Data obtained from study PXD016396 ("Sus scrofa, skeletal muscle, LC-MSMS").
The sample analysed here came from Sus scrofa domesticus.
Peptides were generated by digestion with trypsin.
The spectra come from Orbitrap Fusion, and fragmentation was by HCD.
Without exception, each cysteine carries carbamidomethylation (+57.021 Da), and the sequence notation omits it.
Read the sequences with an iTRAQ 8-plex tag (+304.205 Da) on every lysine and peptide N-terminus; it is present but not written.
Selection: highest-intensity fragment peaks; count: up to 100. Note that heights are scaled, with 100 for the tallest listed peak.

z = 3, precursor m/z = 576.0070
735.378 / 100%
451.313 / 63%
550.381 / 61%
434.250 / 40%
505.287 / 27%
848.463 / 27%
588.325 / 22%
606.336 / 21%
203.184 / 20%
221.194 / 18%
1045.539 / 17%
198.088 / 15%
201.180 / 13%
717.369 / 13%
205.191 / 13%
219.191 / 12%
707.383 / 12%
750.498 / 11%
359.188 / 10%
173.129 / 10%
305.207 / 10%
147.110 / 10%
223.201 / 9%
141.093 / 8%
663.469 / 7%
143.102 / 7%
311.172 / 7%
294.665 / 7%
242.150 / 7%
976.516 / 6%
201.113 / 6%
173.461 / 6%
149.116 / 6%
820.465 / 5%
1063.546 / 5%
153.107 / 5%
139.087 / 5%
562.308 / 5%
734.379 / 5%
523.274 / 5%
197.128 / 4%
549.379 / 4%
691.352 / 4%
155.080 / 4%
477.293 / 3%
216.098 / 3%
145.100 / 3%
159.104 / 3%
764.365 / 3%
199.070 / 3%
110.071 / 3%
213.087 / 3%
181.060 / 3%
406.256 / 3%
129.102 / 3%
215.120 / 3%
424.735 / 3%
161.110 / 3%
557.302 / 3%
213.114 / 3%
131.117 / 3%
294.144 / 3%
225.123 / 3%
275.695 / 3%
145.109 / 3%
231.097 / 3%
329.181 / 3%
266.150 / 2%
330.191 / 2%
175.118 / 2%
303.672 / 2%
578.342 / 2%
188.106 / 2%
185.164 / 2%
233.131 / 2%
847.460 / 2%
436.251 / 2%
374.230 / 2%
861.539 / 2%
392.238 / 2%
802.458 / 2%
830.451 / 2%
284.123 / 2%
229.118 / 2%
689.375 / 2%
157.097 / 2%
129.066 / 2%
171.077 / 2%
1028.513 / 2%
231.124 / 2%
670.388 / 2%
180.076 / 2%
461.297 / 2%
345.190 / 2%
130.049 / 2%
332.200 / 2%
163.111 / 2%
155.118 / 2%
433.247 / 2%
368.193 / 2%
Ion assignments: 451.313: y1, 550.381: y2, 275.695: y2^2, 663.469: y3, 750.498: y4, 374.230: y7^3, 434.250: b1, 505.287: b2, 606.336: b3, 735.378: b4, 848.463: b5, 976.516: b6, 1063.546: b7, 861.539: y5-NH3, 588.325: b3-H2O, 717.369: b4-H2O, 830.451: b5-H2O, 1045.539: b7-H2O, 406.256: a1, 477.293: a2, 578.342: a3, 707.383: a4, 820.465: a5, 213.087: TE-H2O internal, 216.098: QS internal, 231.097: TE internal, 242.150: LQ internal, 311.172: LQS-H2O internal, 329.181: LQS internal
Putative peptide: EATELQSIVK
Estimated probability: 0.99
Next best: none
Modified residues: only the fixed ones; Chemical formula: C62[13C]14H132N18[15N]2O24; Monoisotopic mass: 1725.0134 Da; Intensity explained: 60%; Bond coverage: 9 of 9; Order not shown by the fragments: none